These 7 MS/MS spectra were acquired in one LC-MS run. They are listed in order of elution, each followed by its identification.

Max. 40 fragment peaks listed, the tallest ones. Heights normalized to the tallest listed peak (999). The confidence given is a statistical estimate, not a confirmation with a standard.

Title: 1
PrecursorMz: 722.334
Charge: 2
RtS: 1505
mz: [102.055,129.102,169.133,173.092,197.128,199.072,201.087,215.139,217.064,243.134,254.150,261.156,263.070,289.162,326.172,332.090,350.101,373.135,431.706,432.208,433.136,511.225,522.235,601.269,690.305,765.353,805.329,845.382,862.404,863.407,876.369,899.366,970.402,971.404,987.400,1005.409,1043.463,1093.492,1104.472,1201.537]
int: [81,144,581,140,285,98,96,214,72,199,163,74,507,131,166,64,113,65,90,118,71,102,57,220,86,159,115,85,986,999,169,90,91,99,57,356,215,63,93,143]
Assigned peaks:
- y(2) +NK, 261.156
- y(6), 690.305
- y(7) +D, 805.329
- y(8) +A, 876.369
- y(9) +E, 1005.409
- y(10) +V, 1104.472
- y(11) +P, 1201.537
- y(11)^2, 601.269
- b(2) +LE, 243.134
- y(1)-H2O, 129.102
- y(9)-H2O, 987.400
- a(2), 215.139
- int EPV, 326.172
- int ADEG, 373.135
- immonium E, 102.055
Sequences that fit:
* LEPVEADEGNENK, probability 0.99

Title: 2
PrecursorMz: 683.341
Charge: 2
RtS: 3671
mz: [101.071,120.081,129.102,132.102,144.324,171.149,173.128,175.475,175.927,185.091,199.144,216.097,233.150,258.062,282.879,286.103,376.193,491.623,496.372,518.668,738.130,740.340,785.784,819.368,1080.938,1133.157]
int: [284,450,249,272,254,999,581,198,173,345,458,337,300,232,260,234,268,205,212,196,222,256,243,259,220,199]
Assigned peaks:
- y(1) +L, 132.102
- y(2) +T, 233.150
- b(2) +VV, 199.144
- b(8), 819.368
- a(2), 171.149
- immonium Q, 101.071
Sequences that fit:
* VVSSSTEEVSQTL, probability 0.90

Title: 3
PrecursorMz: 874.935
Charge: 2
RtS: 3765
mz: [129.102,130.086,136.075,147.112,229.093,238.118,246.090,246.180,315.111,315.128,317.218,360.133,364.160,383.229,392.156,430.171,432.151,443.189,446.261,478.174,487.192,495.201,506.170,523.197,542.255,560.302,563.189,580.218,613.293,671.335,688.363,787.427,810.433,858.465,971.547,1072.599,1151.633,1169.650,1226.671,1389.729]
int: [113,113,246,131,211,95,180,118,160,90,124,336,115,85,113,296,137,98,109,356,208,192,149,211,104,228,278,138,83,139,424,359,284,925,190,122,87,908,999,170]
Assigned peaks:
- y(1) +K, 147.112
- y(2) +V, 246.180
- y(3) +A, 317.218
- y(4) +E, 446.261
- y(5) +N, 560.302
- y(6) +Q, 688.363
- y(7) +V, 787.427
- y(8) +A, 858.465
- y(9) +I, 971.547
- y(10) +T, 1072.599
- y(11) +P, 1169.650
- y(12) +G, 1226.671
- y(13) +Y, 1389.729
- b(3) +MGG, 246.090
- b(4) +N, 360.133
- b(5) +Y, 523.197
- b(6) +G, 580.218
- y(1)-H2O, 129.102
- y(1)-NH3, 130.086
- y(6)-NH3, 671.335
- y(11)-H2O, 1151.633
- b(5)-NH3, 506.170
- b(6)-NH3, 563.189
- a(5), 495.201
- int GGN, 229.093
- int NEA, 315.128
- int PTIA, 383.229
- int GGNY, 392.156
- int QNEA, 443.189
- immonium Y, 136.075
Sequences that fit:
* MGGNYGPTIAVQNEAVK, probability 0.99

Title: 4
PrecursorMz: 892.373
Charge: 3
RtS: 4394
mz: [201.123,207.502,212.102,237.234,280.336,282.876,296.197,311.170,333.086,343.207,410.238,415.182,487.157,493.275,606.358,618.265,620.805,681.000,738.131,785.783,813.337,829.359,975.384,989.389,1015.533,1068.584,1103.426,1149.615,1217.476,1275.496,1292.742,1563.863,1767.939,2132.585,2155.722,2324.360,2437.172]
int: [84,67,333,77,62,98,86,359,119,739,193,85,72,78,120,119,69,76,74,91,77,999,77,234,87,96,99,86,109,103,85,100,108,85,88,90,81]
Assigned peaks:
- y(3) +PAR, 343.207
- y(5) +C(cam)D, 618.265
- y(7) +PN, 829.359
- y(7)^2, 415.182
- y(8) +C(cam), 989.389
- y(9) +N, 1103.426
- y(10) +N, 1217.476
- b(2) +VT, 201.123
- b(3)-H2O, 296.197
- b(6)-H2O, 606.358
- int PN, 212.102
- int PNV, 311.170
- int C(cam)GD, 333.086
- int PNVV, 410.238
- int PNC(cam)D, 487.157
Sequences that fit:
* VTIPNVVC(cam)GDGC(cam)EGNNC(cam)PNC(cam)DPAR, probability 0.90

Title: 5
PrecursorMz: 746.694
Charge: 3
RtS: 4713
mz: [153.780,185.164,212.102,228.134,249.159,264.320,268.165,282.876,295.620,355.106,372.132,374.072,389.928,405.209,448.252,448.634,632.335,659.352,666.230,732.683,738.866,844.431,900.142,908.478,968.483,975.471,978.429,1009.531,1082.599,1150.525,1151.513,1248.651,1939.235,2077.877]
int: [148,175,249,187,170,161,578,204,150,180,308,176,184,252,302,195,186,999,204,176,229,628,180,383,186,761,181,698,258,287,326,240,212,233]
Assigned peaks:
- y(4), 448.252
- y(6) +PN, 659.352
- y(8) +NA, 844.431
- y(9) +M, 975.471
- b(11), 1150.525
- b(3)-H2O, 268.165
Sequences that fit:
* ATLYGKPDSC(cam)GIMNAPNGPFK, probability 0.90

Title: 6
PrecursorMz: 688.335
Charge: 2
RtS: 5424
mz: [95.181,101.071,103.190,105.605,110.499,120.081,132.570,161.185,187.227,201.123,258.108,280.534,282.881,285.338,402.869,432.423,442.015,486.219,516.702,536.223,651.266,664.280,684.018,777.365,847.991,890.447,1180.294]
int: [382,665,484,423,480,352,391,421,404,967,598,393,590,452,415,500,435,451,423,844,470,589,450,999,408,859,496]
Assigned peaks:
- y(5), 536.223
- y(6) +Q, 664.280
- y(7) +L, 777.365
- y(8) +L, 890.447
- b(4), 486.219
- a(2), 201.123
- immonium Q, 101.071
Sequences that fit:
* DIQELLQSC(cam)GGR, probability 0.90

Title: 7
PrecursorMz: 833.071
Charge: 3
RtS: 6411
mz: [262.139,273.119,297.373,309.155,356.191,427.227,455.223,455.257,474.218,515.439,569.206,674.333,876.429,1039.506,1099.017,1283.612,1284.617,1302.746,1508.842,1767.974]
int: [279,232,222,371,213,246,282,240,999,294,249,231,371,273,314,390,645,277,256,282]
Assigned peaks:
- y(2) +DK, 262.139
- y(4) +PD, 474.218
- y(6) +SL, 674.333
- y(8) +TT, 876.429
- y(11) +PFY, 1283.612
- b(3) +ANS, 273.119
- int PGATQ, 455.223
Sequences that fit:
* ANSITLC(cam)PGATQPFYTTSLPDDK, probability 0.90

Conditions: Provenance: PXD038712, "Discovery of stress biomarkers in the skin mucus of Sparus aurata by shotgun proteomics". The specimen is from Sparus aurata. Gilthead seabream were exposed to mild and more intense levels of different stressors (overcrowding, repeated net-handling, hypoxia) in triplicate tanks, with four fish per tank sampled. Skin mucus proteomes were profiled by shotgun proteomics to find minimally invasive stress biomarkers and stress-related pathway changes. Recorded for this sample: material: skin mucus; treatment: hypoxia. Proteolysis: trypsin. Acquired on Q Exactive.